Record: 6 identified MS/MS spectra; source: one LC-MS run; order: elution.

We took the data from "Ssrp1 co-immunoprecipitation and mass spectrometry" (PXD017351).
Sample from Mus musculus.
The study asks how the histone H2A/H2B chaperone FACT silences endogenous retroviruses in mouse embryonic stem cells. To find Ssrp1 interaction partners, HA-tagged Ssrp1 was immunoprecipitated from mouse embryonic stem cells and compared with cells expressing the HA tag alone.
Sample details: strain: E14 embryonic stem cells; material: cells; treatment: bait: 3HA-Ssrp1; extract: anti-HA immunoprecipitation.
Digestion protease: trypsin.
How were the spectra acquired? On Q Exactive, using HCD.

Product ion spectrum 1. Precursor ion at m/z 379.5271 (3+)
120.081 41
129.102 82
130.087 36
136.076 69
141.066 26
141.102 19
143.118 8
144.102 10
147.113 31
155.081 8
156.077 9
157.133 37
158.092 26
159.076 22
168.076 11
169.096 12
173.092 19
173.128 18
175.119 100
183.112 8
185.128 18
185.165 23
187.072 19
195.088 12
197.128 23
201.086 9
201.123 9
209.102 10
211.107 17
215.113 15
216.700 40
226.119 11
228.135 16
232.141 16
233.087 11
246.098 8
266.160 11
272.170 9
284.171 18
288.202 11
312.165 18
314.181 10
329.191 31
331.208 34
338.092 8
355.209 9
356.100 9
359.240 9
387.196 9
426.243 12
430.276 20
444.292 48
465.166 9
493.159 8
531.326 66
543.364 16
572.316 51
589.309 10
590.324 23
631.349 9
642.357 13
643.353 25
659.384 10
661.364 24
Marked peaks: y1 at 175.119; y2 at 232.141; y3 at 331.208; y4 at 444.292; y5 at 543.364; b2 at 195.088; b3 at 356.100; b4 at 493.159; y1-NH3 at 158.092; y2-NH3 at 215.113; y3-NH3 at 314.181; b3-H2O at 338.092; a4 at 465.166
Peptide call: HGC[+58.0055]HTVIVGR (fairly confident, 90%)
Measured neutral mass: 1135.559 Da

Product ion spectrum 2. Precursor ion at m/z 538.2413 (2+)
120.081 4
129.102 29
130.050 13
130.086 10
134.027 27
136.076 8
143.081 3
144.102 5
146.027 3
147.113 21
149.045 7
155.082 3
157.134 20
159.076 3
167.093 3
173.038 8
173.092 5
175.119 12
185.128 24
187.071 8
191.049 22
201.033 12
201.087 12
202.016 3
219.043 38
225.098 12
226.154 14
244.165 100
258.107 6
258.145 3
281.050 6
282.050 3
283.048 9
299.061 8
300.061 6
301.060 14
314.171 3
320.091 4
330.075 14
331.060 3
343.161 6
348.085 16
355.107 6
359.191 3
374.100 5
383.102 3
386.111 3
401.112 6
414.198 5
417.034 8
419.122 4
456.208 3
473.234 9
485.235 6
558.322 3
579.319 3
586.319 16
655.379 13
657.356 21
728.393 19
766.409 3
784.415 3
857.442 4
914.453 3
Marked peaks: y1 at 147.113; y2 at 244.165; y3 at 359.191; y4 at 473.234; y5 at 586.319; y6 at 657.356; y7 at 728.393; y8 at 857.442; y9 at 914.453; b2 at 219.043; b3 at 348.085; b4 at 419.122; y1-H2O at 129.102; y1-NH3 at 130.086; y2-H2O at 226.154; y4-NH3 at 456.208; b2-H2O at 201.033; b3-H2O at 330.075; b4-H2O at 401.112; a1 at 134.027; a2 at 191.049; a3 at 320.091; internal AA at 143.081; internal AL-CO at 157.134; internal GE-CO at 159.076; internal EA-CO at 173.092; internal AL at 185.128; internal GE at 187.071; internal EA at 201.087; internal GEA at 258.107; internal LND at 343.161; internal ALND at 414.198
Peptide call: C[+58.0055]GEAALNDPK (fairly confident, 90%)
Measured neutral mass: 1074.468 Da

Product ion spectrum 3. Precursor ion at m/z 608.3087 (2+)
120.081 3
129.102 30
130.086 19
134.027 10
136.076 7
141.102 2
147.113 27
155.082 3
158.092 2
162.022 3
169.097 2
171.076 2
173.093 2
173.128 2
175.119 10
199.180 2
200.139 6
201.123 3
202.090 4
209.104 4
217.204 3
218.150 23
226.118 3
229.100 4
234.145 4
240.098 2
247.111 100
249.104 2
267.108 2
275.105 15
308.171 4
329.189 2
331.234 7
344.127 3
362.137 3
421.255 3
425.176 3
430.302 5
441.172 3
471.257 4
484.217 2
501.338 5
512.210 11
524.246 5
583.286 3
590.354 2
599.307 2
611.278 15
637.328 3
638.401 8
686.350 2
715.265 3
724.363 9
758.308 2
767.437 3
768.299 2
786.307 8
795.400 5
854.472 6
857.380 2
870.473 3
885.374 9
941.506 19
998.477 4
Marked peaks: y1 at 147.113; y2 at 218.150; y3 at 331.234; y4 at 430.302; y5 at 501.338; y6 at 638.401; y7 at 767.437; y8 at 854.472; y9 at 941.506; y9++ at 471.257; b2 at 275.105; b3 at 362.137; b6 at 715.265; b7 at 786.307; b8 at 885.374; y1-H2O at 129.102; y1-NH3 at 130.086; y2-H2O at 200.139; y2-NH3 at 201.123; b3-H2O at 344.127; b7-H2O at 768.299; a1 at 134.027; a2 at 247.111; a7 at 758.308; a8 at 857.380; precursor-H2O++ at 599.307; internal HA at 209.104; internal EH at 267.108; internal HAV at 308.171; internal HAVI at 421.255; internal SEHA at 425.176; internal SSEH at 441.172
Peptide call: C[+58.0055]LSSEHAVIAK (fairly confident, 90%)
Measured neutral mass: 1214.603 Da

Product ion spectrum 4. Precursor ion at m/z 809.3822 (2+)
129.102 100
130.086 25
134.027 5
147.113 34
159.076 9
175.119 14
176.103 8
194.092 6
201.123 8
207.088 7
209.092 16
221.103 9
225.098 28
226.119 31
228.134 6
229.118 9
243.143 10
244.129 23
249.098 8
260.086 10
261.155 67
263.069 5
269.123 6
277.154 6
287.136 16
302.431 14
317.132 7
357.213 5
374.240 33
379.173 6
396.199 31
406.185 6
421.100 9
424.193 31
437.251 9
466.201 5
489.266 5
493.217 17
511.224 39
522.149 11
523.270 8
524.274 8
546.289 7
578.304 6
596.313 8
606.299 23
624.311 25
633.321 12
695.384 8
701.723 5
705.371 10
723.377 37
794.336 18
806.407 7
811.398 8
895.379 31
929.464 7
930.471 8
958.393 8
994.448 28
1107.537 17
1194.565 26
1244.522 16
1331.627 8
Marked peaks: y1 at 147.113; y2 at 261.155; y3 at 374.240; y4 at 489.266; y5 at 546.289; y6 at 633.321; y7 at 794.336; y8 at 895.379; y9 at 994.448; y10 at 1107.537; y11 at 1194.565; y12 at 1331.627; b2 at 159.076; b3 at 287.136; b4 at 424.193; b5 at 511.224; b6 at 624.311; b7 at 723.377; b9++ at 493.217; b12 at 1244.522; y1-H2O at 129.102; y1-NH3 at 130.086; y2-H2O at 243.143; y2-NH3 at 244.129; y3-NH3 at 357.213; b3-H2O at 269.123; b4-H2O at 406.185; b6-H2O at 606.299; b7-H2O at 705.371; b8-H2O at 806.407; a4 at 396.199; a6 at 596.313; a7 at 695.384; internal SL at 201.123; internal HS-H2O at 207.088; internal HS at 225.098; internal LN at 228.134; internal DL at 229.118; internal SGD at 260.086; internal TC[+58.0055] at 263.069; internal C[+58.0055]SGD at 421.100; internal HSLV at 437.251
Peptide call: TGQHSLVTC[+58.0055]SGDLNK (fairly confident, 90%)
Measured neutral mass: 1616.750 Da

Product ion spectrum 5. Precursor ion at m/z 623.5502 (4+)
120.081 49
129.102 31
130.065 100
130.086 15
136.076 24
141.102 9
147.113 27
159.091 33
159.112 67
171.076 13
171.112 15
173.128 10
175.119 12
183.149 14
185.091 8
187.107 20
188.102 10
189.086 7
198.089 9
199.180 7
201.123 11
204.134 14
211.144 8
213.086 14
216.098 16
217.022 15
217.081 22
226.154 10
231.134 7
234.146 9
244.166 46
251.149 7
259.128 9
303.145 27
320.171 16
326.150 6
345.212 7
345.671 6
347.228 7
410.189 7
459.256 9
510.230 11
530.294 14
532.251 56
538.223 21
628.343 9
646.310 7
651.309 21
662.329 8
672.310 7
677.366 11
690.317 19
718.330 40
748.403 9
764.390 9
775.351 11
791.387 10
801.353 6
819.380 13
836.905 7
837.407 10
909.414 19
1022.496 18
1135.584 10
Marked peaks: y1 at 147.113; y2 at 244.166; y3 at 345.212; y4 at 459.256; y5 at 530.294; y6 at 677.366; y7 at 748.403; y8 at 909.414; y9 at 1022.496; y10 at 1135.584; y15++ at 836.905; b2 at 320.171; b4 at 532.251; b5 at 718.330; b6 at 819.380; b6++ at 410.189; y1-H2O at 129.102; y1-NH3 at 130.086; y2-H2O at 226.154; b2-NH3 at 303.145; a6 at 791.387; internal ST-H2O at 171.076; internal PD-CO at 185.091; internal NT-CO at 188.102; internal ST at 189.086; internal NT-H2O at 198.089; internal PD at 213.086; internal NT at 216.098; internal HL at 251.149; internal PDSTH at 538.223; internal PDSTHL at 651.309; imm(F) at 120.081; imm(Y) at 136.076; imm(W) at 159.091; y15++ 13C at 837.407
Peptide call: YRPDWTPDSTHLIC[+58.0055]AFANTPK (fairly confident, 90%)
Measured neutral mass: 2490.172 Da

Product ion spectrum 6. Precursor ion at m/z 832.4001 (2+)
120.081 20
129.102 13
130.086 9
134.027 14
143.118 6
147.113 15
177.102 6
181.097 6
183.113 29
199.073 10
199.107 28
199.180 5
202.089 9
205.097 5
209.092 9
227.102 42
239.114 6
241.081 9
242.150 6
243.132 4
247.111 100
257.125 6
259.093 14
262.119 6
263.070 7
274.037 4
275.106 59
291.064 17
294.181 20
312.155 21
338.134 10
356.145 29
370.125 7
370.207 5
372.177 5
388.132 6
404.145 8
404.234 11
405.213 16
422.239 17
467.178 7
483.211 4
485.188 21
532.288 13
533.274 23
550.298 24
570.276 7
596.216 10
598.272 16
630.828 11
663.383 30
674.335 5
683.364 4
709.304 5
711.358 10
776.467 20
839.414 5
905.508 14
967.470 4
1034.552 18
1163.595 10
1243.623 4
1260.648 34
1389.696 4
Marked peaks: y1 at 147.113; y2 at 294.181; y3 at 422.239; y4 at 550.298; y5 at 663.383; y6 at 776.467; y7 at 905.508; y8 at 1034.552; y9 at 1163.595; y10 at 1260.648; y10++ at 630.828; y11 at 1389.696; b2 at 275.106; b3 at 404.145; y1-H2O at 129.102; y1-NH3 at 130.086; y3-NH3 at 405.213; y4-H2O at 532.288; y4-NH3 at 533.274; y10-NH3 at 1243.623; a2 at 247.111; internal EP-CO at 199.107; internal EP-H2O at 209.092; internal EP at 227.102; internal EE-H2O at 241.081; internal LQ at 242.150; internal EL at 243.132; internal QQ at 257.125; internal EE at 259.093; internal C[+58.0055]E-CO at 263.070; internal C[+58.0055]E at 291.064; internal EPE-H2O at 338.134; internal EPE at 356.145; internal EEE-H2O at 370.125; internal LQQ at 370.207; internal EEL at 372.177; internal EEE at 388.132; internal EPEE at 485.188; internal PEEEL at 598.272; internal PEEELL at 711.358; imm(F) at 120.081
Peptide call: LC[+58.0055]EPEEELLQQFK (fairly confident, 90%)
Measured neutral mass: 1662.786 Da